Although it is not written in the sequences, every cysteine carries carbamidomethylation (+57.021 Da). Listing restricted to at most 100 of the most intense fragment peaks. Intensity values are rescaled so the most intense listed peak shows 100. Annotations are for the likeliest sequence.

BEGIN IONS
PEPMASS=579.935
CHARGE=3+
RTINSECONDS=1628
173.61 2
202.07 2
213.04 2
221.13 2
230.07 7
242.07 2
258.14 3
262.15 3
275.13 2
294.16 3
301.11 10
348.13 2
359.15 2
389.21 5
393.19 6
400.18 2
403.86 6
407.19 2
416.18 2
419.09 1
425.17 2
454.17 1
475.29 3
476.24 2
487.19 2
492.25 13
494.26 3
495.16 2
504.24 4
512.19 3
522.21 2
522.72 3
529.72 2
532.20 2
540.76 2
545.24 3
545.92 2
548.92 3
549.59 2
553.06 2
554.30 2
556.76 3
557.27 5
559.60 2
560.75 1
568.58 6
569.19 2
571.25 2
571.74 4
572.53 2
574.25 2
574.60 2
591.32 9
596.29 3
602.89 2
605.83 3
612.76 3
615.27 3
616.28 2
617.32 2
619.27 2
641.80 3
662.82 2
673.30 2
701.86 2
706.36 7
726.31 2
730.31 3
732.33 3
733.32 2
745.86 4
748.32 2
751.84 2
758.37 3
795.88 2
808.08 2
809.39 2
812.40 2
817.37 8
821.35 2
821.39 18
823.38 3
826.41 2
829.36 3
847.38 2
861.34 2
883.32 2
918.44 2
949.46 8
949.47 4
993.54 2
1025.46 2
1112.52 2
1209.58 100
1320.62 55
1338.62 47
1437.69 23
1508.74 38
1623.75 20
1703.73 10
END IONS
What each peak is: {"y2": 262.15, "y3": 393.19, "y4": 492.25, "y5": 591.32, "y6": 706.36, "y7": 821.39, "y8": 949.47, "y9": 1112.52, "y9^2": 556.76, "y10": 1209.58, "y11": 1338.62, "y12": 1437.69, "y13": 1508.74, "y14": 1623.75, "b2": 230.07, "b3": 301.11, "b4": 400.18, "b10^2": 574.25, "b12^2": 673.30, "y10-18^2": 596.29, "y11-18": 1320.62, "y13-18^2": 745.86, "b5-17": 512.19, "b11-17^2": 615.27, "b13-17^2": 730.31, "int(PYK)": 389.21, "int(YKD)": 407.19, "int(PYKD)": 504.24}
Proposed sequence: NDAVEPYKDDVVMSR
Confidence: 99%
Share of listed intensity explained: 69%
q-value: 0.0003
Peptide ends: one end was not made by the enzyme

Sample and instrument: Protease: trypsin.